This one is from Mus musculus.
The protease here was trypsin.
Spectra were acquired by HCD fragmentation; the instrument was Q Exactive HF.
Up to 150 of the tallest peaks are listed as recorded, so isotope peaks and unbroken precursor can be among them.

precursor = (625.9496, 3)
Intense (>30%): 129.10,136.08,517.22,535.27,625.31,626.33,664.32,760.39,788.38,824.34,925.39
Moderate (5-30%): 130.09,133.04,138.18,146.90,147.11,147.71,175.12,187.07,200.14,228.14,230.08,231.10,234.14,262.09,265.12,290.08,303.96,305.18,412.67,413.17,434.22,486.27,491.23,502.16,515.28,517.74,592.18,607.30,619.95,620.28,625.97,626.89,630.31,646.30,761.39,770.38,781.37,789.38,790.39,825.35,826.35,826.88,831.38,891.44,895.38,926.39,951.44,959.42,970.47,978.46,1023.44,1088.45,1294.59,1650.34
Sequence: ASLKDSGEYTC[Carbamidomethyl]ETEASK
Confidence: 99%
Mods: carbamidomethylation on C11
Chemical formula: C76H122N20O33S
Calculated mass: 1874.8204 Da
Precursor error: +3.5 ppm
Matched intensity: 63%
Backbone bonds with an ion: 10 of 16
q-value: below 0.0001
Protein: Obscurin (Obscn, A2AAJ9)
Protein's organism: Mus musculus
Measured neutral mass: 1874.827 Da
Residues the ladder does not order: A1-D5, S6-E8
Fragment assignments:
m/z 136.08: imm Y
m/z 824.34: y7
m/z 129.10: y1-H2O
m/z 788.38: b8
m/z 664.32: y6
m/z 925.39: y8
m/z 535.27: y5
m/z 789.38: b8 isotope
m/z 234.14: y2
m/z 951.44: b9
m/z 825.35: y7 isotope
m/z 147.11: y1
m/z 926.39: y8 isotope
m/z 305.18: y3
m/z 434.22: y4
m/z 826.35: y7 2nd isotope
m/z 130.09: y1-NH3
m/z 620.28: parent-NH3+++
m/z 412.67: y7++
m/z 133.04: imm C(cam)
m/z 646.30: y6-H2O
m/z 517.74: b10-H2O++
m/z 619.95: parent-H2O+++
m/z 231.10: internal ET
m/z 515.28: b5
m/z 1088.45: y9
m/z 790.39: b8 2nd isotope
m/z 187.07: internal GE
m/z 262.09: internal TC[Carbamidomethyl]
m/z 265.12: internal YT
m/z 413.17: y7++ isotope
m/z 290.08: internal C[Carbamidomethyl]E